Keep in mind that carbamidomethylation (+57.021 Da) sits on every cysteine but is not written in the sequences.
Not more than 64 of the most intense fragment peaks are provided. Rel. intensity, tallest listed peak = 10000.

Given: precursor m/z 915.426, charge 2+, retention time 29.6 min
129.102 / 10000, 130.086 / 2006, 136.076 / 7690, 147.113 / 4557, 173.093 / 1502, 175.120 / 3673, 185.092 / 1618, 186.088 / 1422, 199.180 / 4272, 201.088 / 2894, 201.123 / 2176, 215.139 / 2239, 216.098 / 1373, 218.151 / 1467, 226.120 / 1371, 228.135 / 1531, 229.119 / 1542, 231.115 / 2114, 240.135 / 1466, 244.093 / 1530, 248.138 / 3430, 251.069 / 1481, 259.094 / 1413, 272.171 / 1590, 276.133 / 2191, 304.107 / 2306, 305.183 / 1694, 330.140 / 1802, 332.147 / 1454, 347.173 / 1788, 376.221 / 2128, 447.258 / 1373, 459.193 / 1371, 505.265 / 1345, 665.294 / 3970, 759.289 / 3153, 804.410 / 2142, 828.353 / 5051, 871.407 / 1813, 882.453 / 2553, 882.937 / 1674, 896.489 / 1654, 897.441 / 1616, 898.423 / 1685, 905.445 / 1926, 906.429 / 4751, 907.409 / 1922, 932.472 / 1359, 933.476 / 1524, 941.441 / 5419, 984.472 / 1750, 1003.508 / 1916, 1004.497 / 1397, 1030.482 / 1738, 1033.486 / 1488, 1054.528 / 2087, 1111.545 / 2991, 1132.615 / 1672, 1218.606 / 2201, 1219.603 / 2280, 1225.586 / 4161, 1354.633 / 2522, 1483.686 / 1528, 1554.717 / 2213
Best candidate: QFAEENGLLYCEASAK
Conf.: 0.99
Lower-ranked matches: none
Modified residues: only the fixed ones
Elemental formula: C79H120N20O28S
Calculated monoisotopic mass: 1828.8302 Da
Share of listed intensity explained: 61%
Backbone bonds with an ion: 14 of 15
Observed mass: 1828.837 Da
Peak identities: 129.102 y1-H2O | 130.086 y1-NH3 | 136.076 imm(Y) | 147.113 y1 | 173.093 int AE-CO | 201.088 int AE | 201.123 y2-NH3 | 216.098 int EN-CO | 218.151 y2 | 244.093 int EN | 248.138 a2 | 259.094 int EE | 276.133 b2 | 305.183 y3 | 347.173 b3 | 376.221 y4 | 447.258 int GLLY | 459.193 b4-NH3 | 505.265 y5 | 665.294 y6 | 759.289 b7-NH3 | 828.353 y7 | 871.407 b8-H2O | 906.429 parent-H2O(2+) | 941.441 y8 | 984.472 b9-H2O | 1054.528 y9 | 1111.545 y10 | 1225.586 y11 | 1354.633 y12 | 1483.686 y13 | 1554.717 y14

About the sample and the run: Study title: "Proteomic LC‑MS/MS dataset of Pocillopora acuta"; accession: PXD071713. Material from Pocillopora acuta was analysed. Conditions of this sample: material: whole larvae (pool of 10); time: planula larva. Protease used: trypsin. Instrument used: Q Exactive HF. Fragmentation used: HCD.